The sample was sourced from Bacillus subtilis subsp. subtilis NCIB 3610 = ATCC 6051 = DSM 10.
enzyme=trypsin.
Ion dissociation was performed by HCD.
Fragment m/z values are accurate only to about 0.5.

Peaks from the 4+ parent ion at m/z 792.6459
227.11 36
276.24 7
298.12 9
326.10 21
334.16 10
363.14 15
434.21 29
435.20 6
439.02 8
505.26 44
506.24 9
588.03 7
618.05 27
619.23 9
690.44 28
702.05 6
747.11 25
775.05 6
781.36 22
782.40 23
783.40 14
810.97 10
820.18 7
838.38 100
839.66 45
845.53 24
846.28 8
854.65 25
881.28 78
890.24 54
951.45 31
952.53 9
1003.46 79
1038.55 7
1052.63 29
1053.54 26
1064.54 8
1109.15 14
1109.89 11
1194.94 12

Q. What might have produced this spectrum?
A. FWVAEHHNNDEIAGSAPEVLLGYLAASTR
Est. probability: 99%

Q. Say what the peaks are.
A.
276.24,y2 +TR
363.14,y3 +S
434.21,y4 +A
505.26,y5 +A
781.36,y7 +YL
838.38,y8 +G
951.45,y9 +L
1064.54,y10 +L
334.16,b2 +FW
690.44,b11++
747.11,b12++ +I
782.40,b13++ +A
810.97,b14++ +G
854.65,b15++ +S
890.24,b16++ +A
1052.63,b19++ +PEV
702.05,b19+++
1109.15,b20++ +L
845.53,b15-H2O++
435.20,y4 isotope
506.24,y5 isotope
952.53,y9 isotope

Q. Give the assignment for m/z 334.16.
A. m/z 334.16 is due to b2, that is, the first 2 residues (FW), charge 1+.

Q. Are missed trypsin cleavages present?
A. None present.

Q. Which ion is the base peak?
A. m/z 838.38 is due to y8, that is, the last 8 residues (GYLAASTR), charge 1+.